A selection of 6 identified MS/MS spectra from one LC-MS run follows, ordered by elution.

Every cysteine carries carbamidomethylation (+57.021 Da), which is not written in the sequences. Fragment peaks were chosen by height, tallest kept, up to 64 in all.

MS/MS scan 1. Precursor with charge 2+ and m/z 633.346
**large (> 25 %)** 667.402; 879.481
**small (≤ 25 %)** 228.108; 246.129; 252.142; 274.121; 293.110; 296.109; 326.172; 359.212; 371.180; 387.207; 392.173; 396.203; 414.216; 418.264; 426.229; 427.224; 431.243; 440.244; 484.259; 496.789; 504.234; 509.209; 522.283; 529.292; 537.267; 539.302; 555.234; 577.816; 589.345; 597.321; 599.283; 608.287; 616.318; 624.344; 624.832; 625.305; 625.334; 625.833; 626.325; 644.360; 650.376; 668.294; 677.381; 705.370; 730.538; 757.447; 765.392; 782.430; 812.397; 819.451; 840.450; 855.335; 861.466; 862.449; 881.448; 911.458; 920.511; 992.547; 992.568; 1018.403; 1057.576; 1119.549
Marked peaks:
426.229,y3
539.302,y4
667.402,y5
782.430,y6
879.481,y7
440.244,y7²⁺
992.568,y8
496.789,y8²⁺
274.121,b2
387.207,b3
484.259,b4
599.283,b5
522.283,y4-NH3
650.376,y5-NH3
765.392,y6-NH3
861.466,y7-H2O
862.449,y7-NH3
431.243,y7-H2O²⁺
246.129,a2
359.212,a3
624.344,precursor-H2O²⁺
624.832,precursor-NH3²⁺
326.172,internal IPD
705.370,internal PDKLNH
625.334,precursor-NH3²⁺+i
625.833,precursor-NH3²⁺+2i
Assignment: CLIPDKLNHR - 0.99
Bond coverage: 6 of 9 | Measured neutral mass: 1264.677 Da

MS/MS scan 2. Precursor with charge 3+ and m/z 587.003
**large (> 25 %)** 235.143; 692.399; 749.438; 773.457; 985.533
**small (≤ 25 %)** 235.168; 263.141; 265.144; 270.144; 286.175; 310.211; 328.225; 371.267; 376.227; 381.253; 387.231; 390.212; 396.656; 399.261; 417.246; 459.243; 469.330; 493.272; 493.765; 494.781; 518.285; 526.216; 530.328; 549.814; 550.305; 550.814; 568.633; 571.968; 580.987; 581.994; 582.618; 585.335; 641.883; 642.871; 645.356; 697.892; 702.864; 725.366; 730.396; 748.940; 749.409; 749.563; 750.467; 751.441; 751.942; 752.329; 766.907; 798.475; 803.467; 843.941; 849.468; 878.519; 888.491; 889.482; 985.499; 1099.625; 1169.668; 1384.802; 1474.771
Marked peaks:
417.246,y3
530.328,y4
645.356,y5
773.457,y6
387.231,y6²⁺
888.491,y7
985.533,y8
493.272,y8²⁺
549.814,y9²⁺
1169.668,y10
585.335,y10²⁺
641.883,y11²⁺
692.399,y12²⁺
748.940,y13²⁺
798.475,y14²⁺
263.141,b2
376.227,b3
235.143,a2
286.175,internal TLA
328.225,internal LTL
399.261,internal LTLA
Assignment: YVLTLALPDKDIELR - 0.99
Bond coverage: 12 of 14 | Measured neutral mass: 1757.987 Da

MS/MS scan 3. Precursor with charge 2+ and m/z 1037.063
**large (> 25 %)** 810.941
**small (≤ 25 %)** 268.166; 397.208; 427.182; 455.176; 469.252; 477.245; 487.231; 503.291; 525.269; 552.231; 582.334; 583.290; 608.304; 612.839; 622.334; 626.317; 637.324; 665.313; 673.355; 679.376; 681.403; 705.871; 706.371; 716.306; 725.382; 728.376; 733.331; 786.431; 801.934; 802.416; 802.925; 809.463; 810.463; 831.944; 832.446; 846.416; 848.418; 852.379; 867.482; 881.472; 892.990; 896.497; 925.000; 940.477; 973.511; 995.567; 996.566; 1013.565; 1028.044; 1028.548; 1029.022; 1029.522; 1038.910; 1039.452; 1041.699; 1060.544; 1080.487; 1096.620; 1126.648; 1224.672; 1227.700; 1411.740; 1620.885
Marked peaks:
673.355,y6
786.431,y7
1013.565,y9
1126.648,y10
1227.700,y11
892.990,y16²⁺
733.331,b6
846.416,b7
1060.544,b9
995.567,y9-H2O
716.306,b6-NH3
1028.044,precursor-H2O²⁺
1028.548,precursor-NH3²⁺
996.566,y9-H2O+i
Assignment: KCPFEAITIINLPSNLDK - 0.90
Bond coverage: 7 of 17 | Measured neutral mass: 2072.111 Da

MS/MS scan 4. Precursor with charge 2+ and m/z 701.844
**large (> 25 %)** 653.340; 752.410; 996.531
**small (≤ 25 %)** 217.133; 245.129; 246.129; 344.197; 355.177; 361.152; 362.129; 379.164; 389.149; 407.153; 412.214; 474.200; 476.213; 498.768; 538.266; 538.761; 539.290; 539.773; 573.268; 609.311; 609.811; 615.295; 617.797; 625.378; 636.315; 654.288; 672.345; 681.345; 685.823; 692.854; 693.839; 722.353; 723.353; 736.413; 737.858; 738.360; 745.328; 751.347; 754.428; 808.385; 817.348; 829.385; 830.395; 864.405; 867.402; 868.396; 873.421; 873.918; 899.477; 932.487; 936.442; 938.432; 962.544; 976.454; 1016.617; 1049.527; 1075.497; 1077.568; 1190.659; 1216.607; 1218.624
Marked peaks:
653.340,y5
752.410,y6
899.477,y7
996.531,y8
498.768,y8²⁺
1216.607,y10
407.153,b4
636.315,y5-NH3
389.149,b4-H2O
829.385,b8-H2O
976.454,b9-H2O
217.133,internal PF-CO
245.129,internal PF
344.197,internal PFV
Assignment: GEGYPFVPFSFR - 0.90
Bond coverage: 5 of 11 | Measured neutral mass: 1401.673 Da

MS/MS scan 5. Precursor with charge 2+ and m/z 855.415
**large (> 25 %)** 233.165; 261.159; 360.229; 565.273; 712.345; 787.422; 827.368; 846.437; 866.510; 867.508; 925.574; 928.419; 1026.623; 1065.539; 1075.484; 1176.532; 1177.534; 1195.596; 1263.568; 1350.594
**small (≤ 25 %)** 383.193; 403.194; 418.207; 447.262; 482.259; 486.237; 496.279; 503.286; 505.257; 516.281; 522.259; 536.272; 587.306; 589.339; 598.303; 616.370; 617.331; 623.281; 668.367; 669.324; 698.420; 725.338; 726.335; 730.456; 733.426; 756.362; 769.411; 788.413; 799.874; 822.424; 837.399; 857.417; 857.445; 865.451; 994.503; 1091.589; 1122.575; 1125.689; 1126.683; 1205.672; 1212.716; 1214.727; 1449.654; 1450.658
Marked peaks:
418.207,y3
565.273,y4
712.345,y5
827.368,y6
928.419,y7
1075.484,y8
1176.532,y9
1263.568,y10
1350.594,y11
1449.654,y12
725.338,y12²⁺
261.159,b2
360.229,b3
447.262,b4
623.281,y10-H2O²⁺
516.281,b5-H2O
617.331,b6-H2O
865.451,b8-H2O
233.165,a2
1177.534,y9+i
1450.658,y12+i
Assignment: IFVSSTFTDFFNER - 0.99
Bond coverage: 10 of 13 | Measured neutral mass: 1708.815 Da

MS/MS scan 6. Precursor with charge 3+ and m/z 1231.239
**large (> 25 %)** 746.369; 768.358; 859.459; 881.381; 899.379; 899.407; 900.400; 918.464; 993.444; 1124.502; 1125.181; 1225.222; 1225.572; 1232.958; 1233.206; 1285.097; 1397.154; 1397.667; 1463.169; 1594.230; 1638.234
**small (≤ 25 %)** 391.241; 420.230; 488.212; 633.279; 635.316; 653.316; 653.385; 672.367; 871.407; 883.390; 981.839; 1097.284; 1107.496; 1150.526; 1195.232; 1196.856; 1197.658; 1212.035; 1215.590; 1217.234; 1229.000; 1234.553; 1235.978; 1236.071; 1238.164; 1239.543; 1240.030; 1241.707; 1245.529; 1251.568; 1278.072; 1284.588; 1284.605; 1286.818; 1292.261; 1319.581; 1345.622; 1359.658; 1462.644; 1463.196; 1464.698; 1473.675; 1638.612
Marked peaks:
633.279,y5
746.369,y6
859.459,y7
1359.658,y12
1236.071,y22²⁺
1284.605,y23²⁺
1397.154,y25²⁺
768.358,b7
899.407,b8
1124.502,b10
993.444,b18²⁺
1473.675,b27²⁺
635.316,b6-H2O
881.381,b8-H2O
1107.496,b10-NH3
871.407,a8
1225.222,precursor-H2O³⁺
1225.572,precursor-NH3³⁺
1285.097,y23²⁺+i
1397.667,y25²⁺+i
Assignment: VGYVSFDMPQPGDMAFDKPYSEATAQLIDDEVR - 0.90
Bond coverage: 9 of 32 | Measured neutral mass: 3690.695 Da

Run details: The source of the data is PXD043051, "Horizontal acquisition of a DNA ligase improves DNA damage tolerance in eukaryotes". Taxon: Adineta vaga. Peptides were generated by digestion with trypsin. Measurements were performed with timsTOF Pro as the instrument.